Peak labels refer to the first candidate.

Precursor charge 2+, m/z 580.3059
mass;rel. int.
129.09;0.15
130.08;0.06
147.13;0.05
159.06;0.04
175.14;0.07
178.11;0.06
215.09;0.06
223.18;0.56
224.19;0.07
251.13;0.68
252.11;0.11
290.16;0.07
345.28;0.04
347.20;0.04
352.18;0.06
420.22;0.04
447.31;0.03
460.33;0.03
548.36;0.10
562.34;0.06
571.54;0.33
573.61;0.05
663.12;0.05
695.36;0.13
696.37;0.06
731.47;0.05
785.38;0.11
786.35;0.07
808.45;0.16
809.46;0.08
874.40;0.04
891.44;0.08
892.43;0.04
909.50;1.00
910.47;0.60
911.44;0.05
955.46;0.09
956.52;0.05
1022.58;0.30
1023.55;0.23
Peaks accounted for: 175.14 = y1, 223.18 = a2, 251.13 = b2, 352.18 = b3, 420.22 = y4, 447.31 = b4-H2O, 548.36 = y5, 571.54 = prec-H2O++, 695.36 = y6, 696.37 = y6 iso1, 808.45 = y7, 809.46 = y7 iso1, 891.44 = y8-H2O, 909.50 = y8, 910.47 = y8 iso1, 1022.58 = y9, 1023.55 = y9 iso1
Putative IDs:
- HLTLFQAACR, probability 0.99
Bond coverage: 7 of 9
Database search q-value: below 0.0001
From protein: Unconventional myosin-XVIIIa (Myo18a, Q9JMH9)
Residues: 1187-1196
Observed mass: 1158.597 Da

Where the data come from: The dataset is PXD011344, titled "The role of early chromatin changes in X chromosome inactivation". Organism of origin: Mus musculus. The peptides result from digestion with trypsin. MS/MS on Orbitrap Fusion, fragmentation by HCD. MS2 resolution: low (0.5 m/z tolerance).